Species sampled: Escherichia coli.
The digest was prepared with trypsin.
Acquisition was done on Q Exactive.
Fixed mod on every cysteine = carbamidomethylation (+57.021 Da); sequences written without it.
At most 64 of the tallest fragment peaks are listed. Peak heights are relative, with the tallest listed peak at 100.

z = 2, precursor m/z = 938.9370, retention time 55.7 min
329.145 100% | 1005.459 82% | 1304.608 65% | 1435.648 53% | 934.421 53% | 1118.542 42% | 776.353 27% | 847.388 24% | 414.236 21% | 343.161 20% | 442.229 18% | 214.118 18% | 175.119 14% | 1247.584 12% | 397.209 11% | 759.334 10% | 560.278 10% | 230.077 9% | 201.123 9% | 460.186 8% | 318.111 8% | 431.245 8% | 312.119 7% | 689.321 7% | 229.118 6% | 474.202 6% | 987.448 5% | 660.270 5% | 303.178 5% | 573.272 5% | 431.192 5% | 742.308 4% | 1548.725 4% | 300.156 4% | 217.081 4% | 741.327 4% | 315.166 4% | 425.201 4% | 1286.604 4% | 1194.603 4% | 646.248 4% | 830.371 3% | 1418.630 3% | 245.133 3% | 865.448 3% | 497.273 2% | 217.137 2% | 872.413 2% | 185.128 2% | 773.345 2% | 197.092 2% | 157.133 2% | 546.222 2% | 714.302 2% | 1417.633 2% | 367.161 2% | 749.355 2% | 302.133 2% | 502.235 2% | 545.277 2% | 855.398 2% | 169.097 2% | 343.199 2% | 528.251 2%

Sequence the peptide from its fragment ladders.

Precursor m/z 938.9370, charge 2+, neutral mass 1875.859 Da.

Starting from water plus a proton (19.018), the y series reads from the C-terminus:
y1 175.119: +156.101 = R
y2 303.178: +128.059 = Q
y4 560.278: +257.100 = perhaps A + W, or C(+57.02) + P, or E + Q (order unknown)
y5 689.321: +129.043 = E
y6 776.353: +87.032 = S
y7 847.388: +71.035 = A
y8 934.421: +87.033 = S
y9 1005.459: +71.038 = A
y10 1118.542: +113.083 = L/I
y11 1247.584: +129.042 = E
y12 1304.608: +57.024 = G
y13 1435.648: +131.040 = M
y14 1548.725: +113.077 = L/I
Between the last y ion and the whole peptide (MH+): 328.14 = an unresolved gap

b series read N-terminus first; origin at a proton (1.007):
b2 214.118: +213.111 = perhaps G + R, or N + V (order unknown)
b3 329.145: +115.027 = D
b4 442.229: +113.084 = L/I
b5 573.272: +131.043 = M
b? 759.334: +186.062 = perhaps W, or A + D, or E + G (order unknown)
b? 872.413: +113.079 = L/I

Partial sequence: (213.111 Da)DLMGELASASE(257.100 Da)QR. Read L as L or I.

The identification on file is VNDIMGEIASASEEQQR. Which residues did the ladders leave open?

VN accounts for the 213.111 gap (calc. 213.111).
EQ accounts for the 257.100 gap (calc. 257.101).
Whole peptide: calculated 1875.863 Da, measured 1875.859.

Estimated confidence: secure
Marked peaks:
- b3, 329.145
- y9, 1005.459
- y12, 1304.608
- y13, 1435.648
- y8, 934.421
- y10, 1118.542
- y6, 776.353
- y7, 847.388
- a4, 414.236
- int NDI, 343.161
- b4, 442.229
- b2, 214.118
- y1, 175.119
- y11, 1247.584
- b7, 759.334
- y4, 560.278
- int ND, 230.077
- int DI-CO, 201.123
- int MGE, 318.111
- b3-NH3, 312.119
- y5, 689.321
- int DI, 229.118
- int NDIM, 474.202
- y9-H2O, 987.448
- y2, 303.178
- b5, 573.272
- b7-NH3, 742.308
- y14, 1548.725
- int GEI, 300.156
- int SE, 217.081
- b7-H2O, 741.327
- b4-NH3, 425.201
- y12-H2O, 1286.604
- y7-NH3, 830.371
- y13-NH3, 1418.630
- int IM, 245.133
- int IM-CO, 217.137
- b8, 872.413
- int IA, 185.128
- b2-NH3, 197.092
- int IA-CO, 157.133
- y13-H2O, 1417.633
- a5, 545.277
- b8-NH3, 855.398
- int IASA, 343.199